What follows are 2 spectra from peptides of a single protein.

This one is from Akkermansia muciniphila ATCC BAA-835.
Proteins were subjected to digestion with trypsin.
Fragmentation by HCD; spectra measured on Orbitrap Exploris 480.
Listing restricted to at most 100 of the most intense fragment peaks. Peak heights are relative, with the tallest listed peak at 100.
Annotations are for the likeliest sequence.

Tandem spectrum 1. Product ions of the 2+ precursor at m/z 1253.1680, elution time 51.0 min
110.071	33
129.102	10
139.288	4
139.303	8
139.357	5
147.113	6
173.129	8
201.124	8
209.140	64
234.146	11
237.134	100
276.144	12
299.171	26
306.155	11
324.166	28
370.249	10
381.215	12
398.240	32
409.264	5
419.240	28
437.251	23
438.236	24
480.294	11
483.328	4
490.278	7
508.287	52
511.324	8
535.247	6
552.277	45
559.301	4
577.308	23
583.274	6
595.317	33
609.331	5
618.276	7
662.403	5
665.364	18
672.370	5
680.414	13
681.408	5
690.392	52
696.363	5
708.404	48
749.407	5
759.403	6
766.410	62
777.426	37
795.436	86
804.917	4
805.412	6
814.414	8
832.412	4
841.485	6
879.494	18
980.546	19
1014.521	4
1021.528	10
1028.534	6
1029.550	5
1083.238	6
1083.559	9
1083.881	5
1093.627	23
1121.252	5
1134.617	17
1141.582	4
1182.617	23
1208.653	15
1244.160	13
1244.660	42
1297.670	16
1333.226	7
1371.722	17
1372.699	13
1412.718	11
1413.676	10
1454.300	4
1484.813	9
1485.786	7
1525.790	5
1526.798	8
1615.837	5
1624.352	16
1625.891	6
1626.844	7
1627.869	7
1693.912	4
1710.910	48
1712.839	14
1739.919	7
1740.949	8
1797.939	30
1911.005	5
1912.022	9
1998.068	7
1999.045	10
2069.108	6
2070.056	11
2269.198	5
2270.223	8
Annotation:
y1 +K 147.113
y2 +S 234.146
y3 +F 381.215
y4 +G 438.236
y5 +N 552.277
y6 +I 665.364
y7 +T 766.410
y8 +I 879.494
y9 +T 980.546
y10 +L 1093.627
y11 +D 1208.653
y12 +Y 1371.722
y13 +L 1484.813
y15 +PE 1710.910
y16 +S 1797.939
y17 +L 1911.005
y18 +S 1998.068
y19 +A 2069.108
y21 +SI 2269.198
b2 +HV 237.134
b3 +S 324.166
b4 +I 437.251
b5 +A 508.287
b6 +S 595.317
b7 +L 708.404
b8 +S 795.436
b10 +PE 1021.528
b11 +L 1134.617
b12 +Y 1297.670
b13 +D 1412.718
b14 +L 1525.790
b15 +T 1626.844
b16 +I 1739.919
y1-H2O 129.102
y5-NH3 535.247
b3-H2O 306.155
b4-H2O 419.240
b5-H2O 490.278
b6-H2O 577.308
b7-H2O 690.392
b8-H2O 777.426
b15-H2O^2 804.917
a2 209.140
a5 480.294
a7 680.414
precursor-H2O^2 1244.160
precursor-NH3^2 1244.660
int SI-CO 173.129
int SI 201.124
int PELYD 618.276
H immonium 110.071
b15-H2O^2 iso1 805.412
b14 iso1 1526.798
y17 iso1 1912.022
Candidates:
* HVSIASLSPELYDLTITINGFSK 0.99

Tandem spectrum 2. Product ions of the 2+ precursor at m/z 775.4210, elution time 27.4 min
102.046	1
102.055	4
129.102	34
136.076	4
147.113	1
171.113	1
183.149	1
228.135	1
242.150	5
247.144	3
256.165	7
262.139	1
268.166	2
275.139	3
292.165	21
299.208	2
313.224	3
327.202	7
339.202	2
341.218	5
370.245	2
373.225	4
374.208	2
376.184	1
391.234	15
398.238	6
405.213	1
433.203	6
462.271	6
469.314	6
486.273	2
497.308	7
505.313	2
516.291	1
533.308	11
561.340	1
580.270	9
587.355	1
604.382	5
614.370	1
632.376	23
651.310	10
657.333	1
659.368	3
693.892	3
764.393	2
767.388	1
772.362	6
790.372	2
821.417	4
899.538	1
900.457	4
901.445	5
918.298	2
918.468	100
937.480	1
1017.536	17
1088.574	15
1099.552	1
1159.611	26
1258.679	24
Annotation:
y1 +K 147.113
y2 +D 262.139
y3 +N 376.184
y4 +G 433.203
y5 +F 580.270
y6 +A 651.310
y7 +I 764.393
y8 +G 821.417
y9 +P 918.468
y10 +V 1017.536
y11 +A 1088.574
y12 +A 1159.611
y13 +V 1258.679
y14^2 +K 693.892
b2 +YK 292.165
b3 +V 391.234
b4 +A 462.271
b5 +A 533.308
b6 +V 632.376
b9 +PGI 899.538
y1-H2O 129.102
y9-H2O 900.457
y9-NH3 901.445
b2-NH3 275.139
b3-H2O 373.225
b3-NH3 374.208
b6-H2O 614.370
a5 505.313
a6 604.382
int VA 171.113
int VAA 242.150
int AVP 268.166
int KVA 299.208
int AAVP 339.202
int VAAV 341.218
int KVAA 370.245
int PGIAF 486.273
Y immonium 136.076
Candidates:
* YKVAAVPGIAFGNDK 0.99

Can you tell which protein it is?
Aminotransferase (Amuc_1589, B2ULM2).

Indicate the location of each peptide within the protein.
HVSIASLSPELYDLTITINGFSK (216-238), YKVAAVPGIAFGNDK (347-361).

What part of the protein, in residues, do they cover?
They account for 38 of the protein's 388 residues (10%).